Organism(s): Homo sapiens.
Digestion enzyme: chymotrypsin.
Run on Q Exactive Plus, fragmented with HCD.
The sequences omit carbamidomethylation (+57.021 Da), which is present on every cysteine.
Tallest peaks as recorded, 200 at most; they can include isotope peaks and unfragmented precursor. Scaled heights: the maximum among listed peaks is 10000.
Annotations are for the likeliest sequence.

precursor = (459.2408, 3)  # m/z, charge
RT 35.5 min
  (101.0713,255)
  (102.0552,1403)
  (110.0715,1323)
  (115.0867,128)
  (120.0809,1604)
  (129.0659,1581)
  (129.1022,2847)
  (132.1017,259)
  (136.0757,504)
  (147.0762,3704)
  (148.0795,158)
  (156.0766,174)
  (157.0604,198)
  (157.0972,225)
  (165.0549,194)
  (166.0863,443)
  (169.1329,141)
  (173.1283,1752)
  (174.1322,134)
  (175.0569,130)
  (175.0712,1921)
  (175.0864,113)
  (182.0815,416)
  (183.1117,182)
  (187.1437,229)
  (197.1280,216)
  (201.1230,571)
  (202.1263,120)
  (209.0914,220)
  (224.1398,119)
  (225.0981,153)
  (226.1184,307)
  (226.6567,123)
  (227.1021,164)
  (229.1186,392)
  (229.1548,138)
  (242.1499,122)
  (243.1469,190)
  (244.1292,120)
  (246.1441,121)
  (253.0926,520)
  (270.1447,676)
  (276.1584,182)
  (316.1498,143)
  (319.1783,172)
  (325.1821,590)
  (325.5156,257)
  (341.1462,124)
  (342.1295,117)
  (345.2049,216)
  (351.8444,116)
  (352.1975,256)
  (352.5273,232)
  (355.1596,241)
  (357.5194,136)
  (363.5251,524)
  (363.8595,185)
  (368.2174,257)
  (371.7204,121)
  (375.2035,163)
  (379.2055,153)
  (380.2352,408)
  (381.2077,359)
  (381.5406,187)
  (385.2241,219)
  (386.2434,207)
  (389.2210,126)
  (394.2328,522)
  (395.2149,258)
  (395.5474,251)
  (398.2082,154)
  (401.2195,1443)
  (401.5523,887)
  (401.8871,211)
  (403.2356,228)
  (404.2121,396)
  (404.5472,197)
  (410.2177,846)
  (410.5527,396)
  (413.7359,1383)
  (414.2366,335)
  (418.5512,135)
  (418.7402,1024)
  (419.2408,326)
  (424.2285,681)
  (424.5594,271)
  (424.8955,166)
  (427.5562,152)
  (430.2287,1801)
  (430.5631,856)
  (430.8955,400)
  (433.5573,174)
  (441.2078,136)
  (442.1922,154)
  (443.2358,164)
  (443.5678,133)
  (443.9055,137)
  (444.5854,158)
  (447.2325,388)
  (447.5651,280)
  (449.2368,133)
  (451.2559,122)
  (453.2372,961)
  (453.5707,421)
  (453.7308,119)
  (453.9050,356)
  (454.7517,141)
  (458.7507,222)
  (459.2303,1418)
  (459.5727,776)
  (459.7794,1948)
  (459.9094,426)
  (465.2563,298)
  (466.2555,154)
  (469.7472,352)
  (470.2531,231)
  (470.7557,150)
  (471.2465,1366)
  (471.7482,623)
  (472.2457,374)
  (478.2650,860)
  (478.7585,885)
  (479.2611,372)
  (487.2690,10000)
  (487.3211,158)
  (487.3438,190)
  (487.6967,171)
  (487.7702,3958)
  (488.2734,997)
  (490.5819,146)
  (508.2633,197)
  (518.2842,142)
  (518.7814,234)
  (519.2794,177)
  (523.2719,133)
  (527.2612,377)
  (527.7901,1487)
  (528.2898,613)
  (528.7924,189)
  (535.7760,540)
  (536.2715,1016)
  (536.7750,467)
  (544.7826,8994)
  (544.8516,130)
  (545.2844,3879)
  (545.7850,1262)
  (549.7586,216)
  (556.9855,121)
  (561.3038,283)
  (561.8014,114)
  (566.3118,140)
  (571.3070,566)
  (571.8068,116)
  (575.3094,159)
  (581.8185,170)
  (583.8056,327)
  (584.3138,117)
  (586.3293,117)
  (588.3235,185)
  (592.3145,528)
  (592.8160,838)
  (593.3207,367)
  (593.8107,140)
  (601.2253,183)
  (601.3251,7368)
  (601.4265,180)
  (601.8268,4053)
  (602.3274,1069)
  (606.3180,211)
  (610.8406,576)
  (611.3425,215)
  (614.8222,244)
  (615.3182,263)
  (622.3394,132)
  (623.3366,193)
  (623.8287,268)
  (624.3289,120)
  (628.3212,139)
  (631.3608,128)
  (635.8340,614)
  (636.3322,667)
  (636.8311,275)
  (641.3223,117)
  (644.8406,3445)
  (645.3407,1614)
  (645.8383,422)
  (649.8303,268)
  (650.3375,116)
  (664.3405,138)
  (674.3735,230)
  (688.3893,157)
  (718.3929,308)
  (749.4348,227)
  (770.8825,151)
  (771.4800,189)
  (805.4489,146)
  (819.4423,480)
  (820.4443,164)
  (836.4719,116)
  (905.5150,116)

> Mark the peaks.
166.0863: y1; 379.2055: y3; 368.2174: y6²⁺; 836.4719: y7; 418.7402: y7²⁺; 487.2690: y8²⁺; 544.7826: y9²⁺; 363.5251: y9³⁺; 601.3251: y10²⁺; 401.2195: y10³⁺; 644.8406: y11²⁺; 430.2287: y11³⁺; 175.0712: b2; 518.2842: y4-NH3; 631.3608: y5-NH3; 718.3929: y6-NH3; 819.4423: y7-NH3; 478.2650: y8-H2O²⁺; 478.7585: y8-NH3²⁺; 535.7760: y9-H2O²⁺; 536.2715: y9-NH3²⁺; 592.3145: y10-H2O²⁺; 592.8160: y10-NH3²⁺; 635.8340: y11-H2O²⁺; 636.3322: y11-NH3²⁺; 157.0604: b2-H2O; 270.1447: b3-H2O; 147.0762: a2; 453.2372: p-H2O³⁺; 173.1283: int(SL-CO); 183.1117: int(SL-H2O); 201.1230: int(SL); 225.0981: int(DH-CO); 229.1186: int(LD); 253.0926: int(DH); 316.1498: int(SLD); 110.0715: immonium H; 120.0809: immonium F; 148.0795: a2 isotope; 174.1322: int(SL-CO) isotope; 202.1263: int(SL) isotope; 363.8595: y9³⁺ isotope; 401.5523: y10³⁺ isotope; 401.8871: y10³⁺ 2nd isotope; 419.2408: y7²⁺ isotope; 430.5631: y11³⁺ isotope; 430.8955: y11³⁺ 2nd isotope; 453.5707: p-H2O³⁺ isotope; 453.9050: p-H2O³⁺ 2nd isotope; 479.2611: y8-NH3²⁺ isotope; 536.7750: y9-NH3²⁺ isotope; 545.2844: y9²⁺ isotope; 545.7850: y9²⁺ 2nd isotope; 593.3207: y10-NH3²⁺ isotope; 601.8268: y10²⁺ isotope; 602.3274: y10²⁺ 2nd isotope; 636.8311: y11-NH3²⁺ isotope; 645.3407: y11²⁺ isotope; 645.8383: y11²⁺ 2nd isotope; 820.4443: y7-NH3 isotope

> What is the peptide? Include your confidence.
1) SSLDHTSIRRGF: 99%